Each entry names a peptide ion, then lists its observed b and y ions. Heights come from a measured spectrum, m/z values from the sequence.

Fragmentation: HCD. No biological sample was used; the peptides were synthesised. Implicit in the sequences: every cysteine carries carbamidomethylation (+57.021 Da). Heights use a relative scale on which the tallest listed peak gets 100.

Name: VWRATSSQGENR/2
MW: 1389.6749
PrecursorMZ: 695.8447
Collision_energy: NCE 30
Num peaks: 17
175.119 36 y1
286.155 15 b2
289.162 100 y2
442.256 23 b3
513.293 4 b4
553.271 14 y10++
603.284 4 y5
614.341 7 b5
646.311 5 y11++
690.317 6 y6
777.349 17 y7
788.405 4 b7
878.396 21 y8
916.464 5 b8
949.433 54 y9
1102.528 74 b10
1216.571 15 b11

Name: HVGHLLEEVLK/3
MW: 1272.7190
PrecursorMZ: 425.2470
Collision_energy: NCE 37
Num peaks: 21
147.113 53 y1
216.111 26 b4++
237.135 40 b2
260.197 34 y2
272.653 37 b5++
294.156 28 b3
309.179 2 y5++
329.195 24 b6++
359.265 12 y3
393.716 52 b7++
431.215 100 b4
458.238 23 b8++
488.308 9 y4
490.792 1 y8++
544.299 45 b5
617.350 11 y5
657.383 12 b6
730.435 10 y6
786.426 12 b7
843.519 3 y7
915.468 17 b8

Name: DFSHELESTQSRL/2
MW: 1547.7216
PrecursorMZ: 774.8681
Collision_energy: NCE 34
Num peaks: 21
132.102 6 y1
263.103 17 b2
288.203 4 y2
350.135 5 b3
375.235 10 y3
487.194 32 b4
503.294 8 y4
600.304 51 y10++
604.341 13 y5
616.236 50 b5
643.820 21 y11++
691.373 59 y6
709.321 6 b12++
717.355 7 y12++
729.320 15 b6
820.416 79 y7
858.363 9 b7
933.500 100 y8
1062.543 89 y9
1199.601 17 y10
1286.634 7 y11

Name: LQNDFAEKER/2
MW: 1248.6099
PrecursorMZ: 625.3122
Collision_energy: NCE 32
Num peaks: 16
175.119 11 y1
242.150 33 b2
304.162 6 y2
356.193 3 b3
390.206 6 y6++
432.257 13 y3
447.719 2 y7++
471.220 5 b4
504.741 12 y8++
561.299 12 y4
568.770 15 y9++
632.336 26 y5
779.405 33 y6
894.432 23 y7
1008.474 100 y8
1136.533 4 y9

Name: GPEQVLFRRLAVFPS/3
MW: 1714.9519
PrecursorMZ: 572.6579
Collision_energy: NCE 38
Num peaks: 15
155.081 13 b2
203.103 100 y2
284.124 5 b3
350.171 5 y3
412.183 3 b4
511.251 1 b5
542.307 5 b9++
598.849 4 b10++
603.361 4 y10++
634.367 30 b11++
652.896 6 y11++
683.901 55 b12++
716.925 13 y12++
757.436 47 b13++
781.446 22 y13++

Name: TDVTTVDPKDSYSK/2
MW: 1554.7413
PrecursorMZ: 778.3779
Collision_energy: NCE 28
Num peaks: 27
147.113 5 y1
217.082 23 b2
234.145 11 y2
316.150 26 b3
397.208 2 y3
412.711 2 y7++
417.198 26 b4
484.240 16 y4
518.246 9 b5
519.759 2 y9++
570.283 11 y10++
617.314 6 b6
620.806 38 y11++
670.341 38 y12++
727.362 2 y6
727.854 7 y13++
732.341 15 b7
824.415 100 y7
939.442 51 y8
1038.510 30 y9
1072.516 8 b10
1139.558 35 y10
1159.548 2 b11
1240.606 33 y11
1322.611 5 b12
1339.674 4 y12
1409.643 3 b13

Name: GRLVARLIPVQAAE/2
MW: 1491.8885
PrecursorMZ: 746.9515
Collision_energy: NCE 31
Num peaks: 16
148.060 17 y1
214.130 34 b2
219.098 15 y2
327.214 9 b3
418.193 19 y4
426.282 11 b4
538.359 19 b10++
602.388 57 b11++
614.314 68 y6
637.906 47 b12++
673.425 100 b13++
718.441 23 y13++
727.398 13 y7
879.589 21 b8
1166.689 15 y11
1279.773 51 y12

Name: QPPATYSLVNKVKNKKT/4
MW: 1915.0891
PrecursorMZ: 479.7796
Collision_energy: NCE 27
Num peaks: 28
120.066 3 y1
226.119 3 b2
248.160 6 y2
353.561 2 y9+++
376.255 1 y3
391.256 5 y10+++
420.266 14 y11+++
423.282 3 y7++
474.621 12 y12+++
480.303 20 y8++
490.298 3 y4
495.256 4 b5
508.303 6 y13+++
529.838 49 y9++
531.982 7 y14+++
564.333 100 y15+++
586.380 30 y10++
596.684 4 y16+++
599.684 2 b16+++
618.393 3 y5
629.896 72 y11++
658.320 2 b6
711.427 21 y12++
717.462 3 y6
761.951 14 y13++
797.470 6 y14++
845.996 5 y15++
959.600 2 y8